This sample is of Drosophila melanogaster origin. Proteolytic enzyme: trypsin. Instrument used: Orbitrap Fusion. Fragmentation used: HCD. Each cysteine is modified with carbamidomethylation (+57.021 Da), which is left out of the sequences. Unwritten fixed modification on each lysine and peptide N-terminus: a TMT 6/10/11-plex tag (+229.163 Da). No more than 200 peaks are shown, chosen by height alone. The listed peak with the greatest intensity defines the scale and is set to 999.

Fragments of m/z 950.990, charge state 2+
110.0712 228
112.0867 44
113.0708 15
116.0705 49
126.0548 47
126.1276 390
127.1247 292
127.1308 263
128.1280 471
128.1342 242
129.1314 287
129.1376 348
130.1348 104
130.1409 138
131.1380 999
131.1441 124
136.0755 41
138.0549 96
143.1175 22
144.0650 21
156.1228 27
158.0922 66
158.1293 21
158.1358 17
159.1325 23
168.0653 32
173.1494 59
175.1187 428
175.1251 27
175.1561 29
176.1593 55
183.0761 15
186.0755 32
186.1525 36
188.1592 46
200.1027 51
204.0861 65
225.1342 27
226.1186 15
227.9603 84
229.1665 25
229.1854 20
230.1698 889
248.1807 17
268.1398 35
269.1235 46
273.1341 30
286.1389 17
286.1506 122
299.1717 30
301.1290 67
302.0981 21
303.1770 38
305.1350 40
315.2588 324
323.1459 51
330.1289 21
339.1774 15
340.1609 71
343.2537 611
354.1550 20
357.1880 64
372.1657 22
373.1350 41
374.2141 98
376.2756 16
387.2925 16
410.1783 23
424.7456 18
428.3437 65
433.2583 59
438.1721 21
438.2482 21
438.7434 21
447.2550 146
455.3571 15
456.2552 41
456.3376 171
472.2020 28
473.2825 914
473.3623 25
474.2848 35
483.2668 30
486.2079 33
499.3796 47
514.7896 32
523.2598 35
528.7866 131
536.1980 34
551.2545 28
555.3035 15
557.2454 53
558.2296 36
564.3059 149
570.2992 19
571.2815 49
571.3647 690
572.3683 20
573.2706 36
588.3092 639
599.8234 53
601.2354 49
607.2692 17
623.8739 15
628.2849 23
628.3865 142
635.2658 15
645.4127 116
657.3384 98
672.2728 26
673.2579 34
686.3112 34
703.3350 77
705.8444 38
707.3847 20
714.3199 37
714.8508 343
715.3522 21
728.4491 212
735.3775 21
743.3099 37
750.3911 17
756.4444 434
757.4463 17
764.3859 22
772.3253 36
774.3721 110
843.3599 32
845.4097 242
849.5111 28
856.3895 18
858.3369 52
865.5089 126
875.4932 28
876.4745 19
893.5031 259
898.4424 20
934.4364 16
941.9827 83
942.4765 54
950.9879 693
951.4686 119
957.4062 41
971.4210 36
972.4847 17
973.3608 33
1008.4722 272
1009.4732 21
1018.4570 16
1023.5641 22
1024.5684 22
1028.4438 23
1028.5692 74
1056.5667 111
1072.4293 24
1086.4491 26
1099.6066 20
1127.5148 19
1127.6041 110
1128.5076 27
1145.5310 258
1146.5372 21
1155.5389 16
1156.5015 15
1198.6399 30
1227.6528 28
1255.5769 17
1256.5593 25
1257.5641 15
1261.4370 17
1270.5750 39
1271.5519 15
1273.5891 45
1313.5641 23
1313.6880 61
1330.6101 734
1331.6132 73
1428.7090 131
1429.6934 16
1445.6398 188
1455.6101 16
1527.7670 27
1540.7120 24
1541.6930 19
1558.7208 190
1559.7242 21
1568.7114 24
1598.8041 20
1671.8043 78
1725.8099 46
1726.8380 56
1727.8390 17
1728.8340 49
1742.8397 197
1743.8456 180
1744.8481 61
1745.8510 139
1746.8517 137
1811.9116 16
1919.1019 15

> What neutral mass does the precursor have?
Neutral mass: 1899.965 Da; formula: (m/z − 1.00728) × 2.

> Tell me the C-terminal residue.
Arginine, R.

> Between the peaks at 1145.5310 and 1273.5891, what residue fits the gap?
Observed difference: 128.0581. Matching residue: glutamine (Q). Residue mass: 128.0586.

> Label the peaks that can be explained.
131.1380 is reporter | 473.2825 is y4 | 230.1698 is whole tag | 1330.6101 is y12 | 950.9879 is parent^2+ | 571.3647 is b3 | 588.3092 is y5 | 343.2537 is b1 | 128.1280 is reporter | 756.4444 is b5 | 175.1187 is y1 | 126.1276 is reporter | 129.1376 is reporter | 714.8508 is b11^2+ | 315.2588 is a1 | 127.1247 is reporter | 129.1314 is reporter | 1008.4722 is y9 | 127.1308 is reporter | 893.5031 is b6 | 1145.5310 is y10 | 128.1342 is reporter | 845.4097 is y8 | 110.0712 is H immonium | 728.4491 is a5 | 1558.7208 is y14 | 1445.6398 is y13 | 456.3376 is b2 | 564.3059 is b8^2+ | 628.3865 is b4 | 130.1409 is reporter | 528.7866 is b7^2+ | 865.5089 is a6 | 131.1441 is reporter | 286.1506 is y2-17 | 1056.5667 is b7 | 774.3721 is y7 | 1127.6041 is b8 | 130.1348 is reporter | 657.3384 is b10^2+ | 374.2141 is y3 | 941.9827 is parent-18^2+ | 703.3350 is y6 | 1028.5692 is a7 | 1331.6132 is y12 M+1 | 301.1290 is HY internal | 158.0922 is y1-17 | 428.3437 is a2 | 357.1880 is y3-17 | 942.4765 is parent-18^2+ M+1 | 599.8234 is b9^2+ | 200.1027 is AQ internal | 323.1459 is GQH internal | 571.2815 is y5-17 | 1273.5891 is y11 | 112.0867 is R-17 immonium | 136.0755 is Y immonium | 373.1350 is AADD internal | 456.2552 is y4-17 | 303.1770 is y2 | 705.8444 is b11-18^2+ | 714.3199 is y13-18^2+ | 573.2706 is y10^2+ | 474.2848 is y4 M+1 | 686.3112 is y6-17 | 486.2079 is GQHY internal | 299.1717 is VAQ internal | 1198.6399 is b9 | 273.1341 is HY-28 internal | 875.4932 is b6-18 | 1527.7670 is b12 | 1128.5076 is y10-17 | 1256.5593 is y11-17 | 1540.7120 is y14-18 | 372.1657 is HYA internal | 764.3859 is b12^2+ | 302.0981 is ADD internal | 1559.7242 is y14 M+1 | 1009.4732 is y9 M+1 | 438.1721 is DGQH internal | 715.3522 is b11^2+ M+1 | 1146.5372 is y10 M+1 | 330.1289 is DDV internal | 572.3683 is b3 M+1 | 1598.8041 is b13 | 1099.6066 is a8 | 1127.5148 is y10-18 | 1541.6930 is y14-17 | 876.4745 is b6-17 | 570.2992 is y5-18 | 1255.5769 is y11-18 | 757.4463 is b5 M+1 | 286.1389 is IDG internal | 555.3035 is b8-18^2+ | 1257.5641 is y11-17 M+1

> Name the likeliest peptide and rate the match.
LIDGQHYAADDVAQR
Match probability: 0.99